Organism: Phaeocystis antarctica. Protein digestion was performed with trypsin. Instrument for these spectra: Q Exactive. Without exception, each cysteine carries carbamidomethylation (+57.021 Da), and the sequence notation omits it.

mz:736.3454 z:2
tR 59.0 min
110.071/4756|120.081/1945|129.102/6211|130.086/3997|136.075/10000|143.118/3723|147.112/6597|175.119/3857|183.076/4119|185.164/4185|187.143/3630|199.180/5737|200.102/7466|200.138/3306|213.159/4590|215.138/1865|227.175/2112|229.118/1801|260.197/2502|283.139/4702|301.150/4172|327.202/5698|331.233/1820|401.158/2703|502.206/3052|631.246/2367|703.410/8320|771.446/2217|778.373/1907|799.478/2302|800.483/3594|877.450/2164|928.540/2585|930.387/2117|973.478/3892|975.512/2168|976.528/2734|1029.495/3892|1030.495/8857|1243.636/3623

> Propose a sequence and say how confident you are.
AQTLQDAIETHMN (99%)

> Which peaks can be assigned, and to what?
110.071 (immonium H), 183.076 (b2-NH3+), 200.102 (b2+), 283.139 (b3-H2O+), 301.150 (b3+), 401.158 (y3+), 502.206 (y4+), 631.246 (y5+), 930.387 (y8+)

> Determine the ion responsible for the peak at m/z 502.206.
m/z 502.206 is labelled y4+, which refers to the last 4 residues (THMN), charge 1+.

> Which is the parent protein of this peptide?
Thioredoxin domain-containing protein (PANT1444_LOCUS9304, A0A7S0HKB6), residues 137 to 149.

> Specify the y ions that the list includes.
y3, y4, y5 and y8.

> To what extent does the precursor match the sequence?
Against the calculated m/z of 736.3459, the error is -0.7 ppm.